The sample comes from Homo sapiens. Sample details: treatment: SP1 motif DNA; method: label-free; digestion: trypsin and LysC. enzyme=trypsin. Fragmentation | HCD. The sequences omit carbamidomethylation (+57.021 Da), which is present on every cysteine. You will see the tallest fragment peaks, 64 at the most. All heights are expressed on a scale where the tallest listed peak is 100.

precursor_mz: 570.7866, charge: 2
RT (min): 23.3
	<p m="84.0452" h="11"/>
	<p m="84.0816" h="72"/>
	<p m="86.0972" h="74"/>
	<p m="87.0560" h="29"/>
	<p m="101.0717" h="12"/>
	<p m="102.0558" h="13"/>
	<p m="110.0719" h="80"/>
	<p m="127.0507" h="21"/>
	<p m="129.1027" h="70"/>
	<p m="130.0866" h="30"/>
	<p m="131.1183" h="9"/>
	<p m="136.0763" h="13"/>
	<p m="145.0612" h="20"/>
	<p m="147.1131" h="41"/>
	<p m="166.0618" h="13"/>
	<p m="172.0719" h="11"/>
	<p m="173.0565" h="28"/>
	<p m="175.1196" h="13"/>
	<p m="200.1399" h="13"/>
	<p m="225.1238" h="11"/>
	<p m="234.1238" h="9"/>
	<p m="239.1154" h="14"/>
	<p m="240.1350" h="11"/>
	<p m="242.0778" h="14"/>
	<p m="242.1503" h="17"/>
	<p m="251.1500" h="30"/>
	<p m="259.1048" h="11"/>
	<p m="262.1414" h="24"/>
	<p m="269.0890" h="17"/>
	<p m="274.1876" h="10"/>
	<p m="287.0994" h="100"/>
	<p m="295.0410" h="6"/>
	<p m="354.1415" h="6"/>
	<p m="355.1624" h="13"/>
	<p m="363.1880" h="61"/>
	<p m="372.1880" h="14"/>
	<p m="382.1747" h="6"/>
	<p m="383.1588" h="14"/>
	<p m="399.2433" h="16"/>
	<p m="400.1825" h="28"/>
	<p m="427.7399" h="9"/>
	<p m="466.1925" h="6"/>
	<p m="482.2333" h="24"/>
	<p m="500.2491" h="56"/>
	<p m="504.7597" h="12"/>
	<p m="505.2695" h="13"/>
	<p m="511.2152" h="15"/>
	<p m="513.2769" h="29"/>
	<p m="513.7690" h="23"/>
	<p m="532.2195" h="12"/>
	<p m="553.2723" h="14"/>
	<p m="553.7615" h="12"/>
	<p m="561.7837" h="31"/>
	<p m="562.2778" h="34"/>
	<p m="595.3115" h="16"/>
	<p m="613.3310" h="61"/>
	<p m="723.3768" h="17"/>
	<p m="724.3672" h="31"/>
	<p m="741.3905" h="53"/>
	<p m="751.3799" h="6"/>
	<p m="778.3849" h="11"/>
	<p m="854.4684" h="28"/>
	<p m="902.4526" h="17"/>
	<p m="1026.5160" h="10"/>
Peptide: N(+0.98)GNLQLHTDK
How sure: 0.80
Alternative assignments: NGN(+0.98)LQLHTDK, probability 0.20
Same sequence; the site is what is uncertain.
Source protein: ATPase family AAA domain-containing protein 5 (ATAD5, Q96QE3)
Protein's organism: Homo sapiens
Annotation, taking the likeliest candidate: 147.1131: y1 +K, 262.1414: y2 +D, 363.1880: y3 +T, 500.2491: y4 +H, 613.3310: y5 +L, 741.3905: y6 +Q, 854.4684: y7 +L, 427.7399: y7^2, 513.2769: y9^2 +GN, 173.0565: b2 +N(+0.98)G, 287.0994: b3 +N, 400.1825: b4 +L, 778.3849: b7 +QLH, 129.1027: y1-H2O, 130.0866: y1-NH3, 482.2333: y4-H2O, 723.3768: y6-H2O, 724.3672: y6-NH3, 504.7597: y9-NH3^2, 269.0890: b3-H2O, 382.1747: b4-H2O, 383.1588: b4-NH3, 511.2152: b5-NH3, 145.0612: a2, 259.1048: a3, 372.1880: a4, 561.7837: p-H2O^2, 562.2778: p-NH3^2, 172.0719: int(GN), 239.1154: int(HT), 242.1503: int(LQ), 251.1500: int(LH), 354.1415: int(HTD), 84.0452: immonium Q-NH3, 84.0816: immonium K-NH3, 86.0972: immonium L/I, 87.0560: immonium N, 101.0717: immonium Q, 110.0719: immonium H